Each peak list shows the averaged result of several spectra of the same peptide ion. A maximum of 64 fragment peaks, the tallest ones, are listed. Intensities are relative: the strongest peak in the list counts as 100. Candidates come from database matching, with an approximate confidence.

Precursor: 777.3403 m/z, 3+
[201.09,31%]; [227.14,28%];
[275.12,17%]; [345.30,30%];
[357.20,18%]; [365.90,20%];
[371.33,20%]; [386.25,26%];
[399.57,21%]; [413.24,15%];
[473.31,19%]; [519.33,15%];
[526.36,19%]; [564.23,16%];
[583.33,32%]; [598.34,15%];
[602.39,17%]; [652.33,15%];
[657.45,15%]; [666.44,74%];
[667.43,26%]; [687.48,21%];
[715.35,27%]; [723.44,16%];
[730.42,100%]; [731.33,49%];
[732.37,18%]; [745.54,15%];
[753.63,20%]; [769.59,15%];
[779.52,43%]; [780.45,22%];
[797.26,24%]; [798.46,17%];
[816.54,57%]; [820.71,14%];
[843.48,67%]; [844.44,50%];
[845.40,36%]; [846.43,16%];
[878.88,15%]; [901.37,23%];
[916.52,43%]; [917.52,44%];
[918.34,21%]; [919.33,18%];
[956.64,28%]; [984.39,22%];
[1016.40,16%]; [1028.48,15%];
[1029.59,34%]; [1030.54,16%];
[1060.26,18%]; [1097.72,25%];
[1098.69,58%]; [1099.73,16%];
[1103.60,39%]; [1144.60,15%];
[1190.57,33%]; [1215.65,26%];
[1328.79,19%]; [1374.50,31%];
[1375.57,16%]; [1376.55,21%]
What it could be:
  AEGQPDAAM[+15.9949]EDGDALIFM[+15.9949]NFR	0.90
Formula: C98H148N26O36S2; Share of listed intensity explained: 27%; Bond coverage: 8 of 20; Protein match: 2,3-bisphosphoglycerate-independent phosphoglycerate mutase (gpmI, P37689); Residues: 243-263; Order not fixed by the main ion series: A1-E2, G3-Q4, P5-D6, A7-E10, D11-A14, M18-R21
Peak identities: b2 (201.09), y5^2 (365.90), b4 (386.25), y4 (583.33), b6 (598.34), b13^2 or b7-NH3 (652.33), b8-NH3 (723.44), y5 (730.42), y5 isotope (731.33), y6 (843.48), y7 (956.64), b10 (1016.40), b14 (1374.50), b14 isotope (1375.57)

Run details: The sample material stems from Escherichia coli. Frag. method: HCD. Expect fragment mass errors of up to 0.5 m/z.